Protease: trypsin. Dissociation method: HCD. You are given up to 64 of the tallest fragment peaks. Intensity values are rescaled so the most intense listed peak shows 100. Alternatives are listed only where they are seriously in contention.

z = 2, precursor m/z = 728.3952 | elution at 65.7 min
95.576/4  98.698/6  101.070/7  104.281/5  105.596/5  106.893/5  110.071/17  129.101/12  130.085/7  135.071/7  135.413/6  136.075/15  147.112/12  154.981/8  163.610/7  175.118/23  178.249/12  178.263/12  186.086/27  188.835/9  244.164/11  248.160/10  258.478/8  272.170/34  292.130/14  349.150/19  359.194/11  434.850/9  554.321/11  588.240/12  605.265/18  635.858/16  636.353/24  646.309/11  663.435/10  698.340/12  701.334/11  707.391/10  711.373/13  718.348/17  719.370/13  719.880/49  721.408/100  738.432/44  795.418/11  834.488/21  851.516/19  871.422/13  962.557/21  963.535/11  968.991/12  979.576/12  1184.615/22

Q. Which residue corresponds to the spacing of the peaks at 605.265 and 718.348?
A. Gap 113.083: leucine or isoleucine (L/I), residue mass 113.084.

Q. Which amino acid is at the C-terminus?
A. R, that is, arginine.

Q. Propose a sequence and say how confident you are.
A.
* ANYQQLPVNRPR [0.99]

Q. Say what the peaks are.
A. imm Q at 101.07 | imm Y at 136.08 | y1 at 175.12 | b2 at 186.09 | y2 at 272.17 | YQ internal at 292.13 | b3 at 349.15 | y9^2 at 554.32 | b5-NH3 at 588.24 | b5 at 605.27 | y10^2 at 635.86 | b6 at 718.35 | prec-NH3^2 at 719.88 | y6-NH3 at 721.41 | y6 at 738.43 | y7-NH3 at 834.49 | y7 at 851.52 | y8-NH3 at 962.56 | y8 at 979.58 | b10 at 1184.62

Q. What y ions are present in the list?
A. y1, y2, y6, y7, y8, y9 and y10.